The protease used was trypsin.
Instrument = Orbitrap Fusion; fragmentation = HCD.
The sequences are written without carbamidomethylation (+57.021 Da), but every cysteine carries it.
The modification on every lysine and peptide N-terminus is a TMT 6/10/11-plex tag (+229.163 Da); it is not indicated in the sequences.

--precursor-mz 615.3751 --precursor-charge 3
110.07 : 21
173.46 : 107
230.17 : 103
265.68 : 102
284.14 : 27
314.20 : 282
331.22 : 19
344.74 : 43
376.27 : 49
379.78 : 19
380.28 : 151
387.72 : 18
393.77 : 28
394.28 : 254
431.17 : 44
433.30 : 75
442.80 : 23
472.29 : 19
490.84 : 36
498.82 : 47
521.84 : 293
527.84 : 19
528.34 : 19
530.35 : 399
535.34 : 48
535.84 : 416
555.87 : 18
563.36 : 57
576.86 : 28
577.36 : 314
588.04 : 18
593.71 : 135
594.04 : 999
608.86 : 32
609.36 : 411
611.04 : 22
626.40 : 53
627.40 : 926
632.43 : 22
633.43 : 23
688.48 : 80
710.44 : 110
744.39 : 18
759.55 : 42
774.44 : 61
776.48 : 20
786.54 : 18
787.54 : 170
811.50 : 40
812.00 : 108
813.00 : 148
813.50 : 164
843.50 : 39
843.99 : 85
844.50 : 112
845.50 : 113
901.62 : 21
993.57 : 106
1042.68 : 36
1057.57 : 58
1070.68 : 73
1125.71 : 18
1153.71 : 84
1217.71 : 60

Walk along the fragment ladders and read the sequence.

A neutral mass of 1843.103 Da follows from the precursor at m/z 615.3751 with charge 3+.

Beginning at water plus a proton (19.018), read the y ions from the C-terminus:
y1 376.27: +357.25 = K(+229.16)
y2 433.30: +57.03 = G
y3 530.35: +97.05 = P
y4 627.40: +97.05 = P
y5 774.44: +147.04 = M(+15.99)
y7 1057.57: +283.13 = a gap, perhaps P + W
MH+ minus the last y ion: 786.54 = unidentified residues

With a proton (1.007) as the starting point, the b ladder from the N-terminus reads:
b1 331.22: +330.21 = T with the terminal +229.16
b2 688.48: +357.26 = K(+229.16)
b3 787.54: +99.06 = V
b5 1070.68: +283.14 = a gap, perhaps P + W
b6 1217.71: +147.03 = M(+15.99)

These singly charged ions give only part of the sequence: TKV{283.14}M(+15.99)PPGK.

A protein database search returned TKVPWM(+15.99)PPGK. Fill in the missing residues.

PW accounts for the 283.14 gap (calc. 283.132).
Peptide mass: 1843.100 Da (calculated).

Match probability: 99%
Annotated peaks:
230.17  cleaved tag
265.68  y3^2
284.14  internal PW
314.20  y4^2
331.22  b1
344.74  b2^2
376.27  y1
387.72  y5^2
394.28  b3^2
431.17  internal PWM(+15.99)
433.30  y2
442.80  b4^2
530.35  y3
535.84  b5^2
594.04  p-CH4SO^3
609.36  b6^2
627.40  y4
688.48  b2
710.44  y5-CH4SO
759.55  a3
774.44  y5
787.54  b3
993.57  y7-CH4SO
1042.68  a5
1057.57  y7
1070.68  b5
1153.71  b6-CH4SO
1217.71  b6